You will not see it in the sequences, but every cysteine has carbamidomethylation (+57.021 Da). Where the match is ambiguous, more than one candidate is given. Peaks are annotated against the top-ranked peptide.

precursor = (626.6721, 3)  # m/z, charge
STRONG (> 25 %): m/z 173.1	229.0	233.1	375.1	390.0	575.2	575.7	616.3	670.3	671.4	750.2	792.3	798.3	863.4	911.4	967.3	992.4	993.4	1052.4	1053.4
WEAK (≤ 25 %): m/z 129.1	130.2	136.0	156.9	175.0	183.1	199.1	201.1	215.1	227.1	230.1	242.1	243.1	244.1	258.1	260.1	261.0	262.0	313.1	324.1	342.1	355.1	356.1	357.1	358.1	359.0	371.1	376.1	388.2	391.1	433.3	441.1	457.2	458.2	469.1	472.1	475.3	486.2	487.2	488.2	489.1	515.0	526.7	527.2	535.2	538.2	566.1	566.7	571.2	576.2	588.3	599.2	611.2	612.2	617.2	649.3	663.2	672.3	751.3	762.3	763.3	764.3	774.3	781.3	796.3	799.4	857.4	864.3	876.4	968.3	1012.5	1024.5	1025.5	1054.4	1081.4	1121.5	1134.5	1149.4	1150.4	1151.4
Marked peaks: {"imm(Y)": 136.0, "a2+": 199.1, "b2+": 227.1, "b3+": 355.1, "y4-H2O+": 457.2, "b4+": 469.1, "y4+": 475.3, "y9++": 526.7, "y10++": 575.2, "b5-NH3+ or b10-H2O++": 599.2, "b5+": 616.3, "b5+ 13C": 617.2, "y6+": 663.2, "y13++": 762.3, "y7+": 792.3, "y9+": 1052.4, "y10+": 1149.4, "y10+ 13C": 1150.4}
Best hit: ILQNFIPPYESTVTQK
Estimated confidence: 99%
Calculated monoisotopic mass: 1876.9935 Da | From protein: Glutamyl-tRNA(Gln) amidotransferase subunit A (gatA, Q113L8) | Measured neutral mass: 1876.994 Da | Order not fixed by the main ion series: P8-Y9, S11-T12, V13-K16

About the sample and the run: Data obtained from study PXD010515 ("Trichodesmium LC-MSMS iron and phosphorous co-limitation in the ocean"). Sample organism: Trichodesmium erythraeum IMS101. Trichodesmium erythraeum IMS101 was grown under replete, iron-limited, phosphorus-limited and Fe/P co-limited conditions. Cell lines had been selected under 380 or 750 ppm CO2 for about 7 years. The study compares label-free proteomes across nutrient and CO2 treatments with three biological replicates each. Sample details: strain: IMS101. Digestion protease: trypsin. Acquisition instrument: Orbitrap Fusion. Fragment tolerance: 0.5 m/z.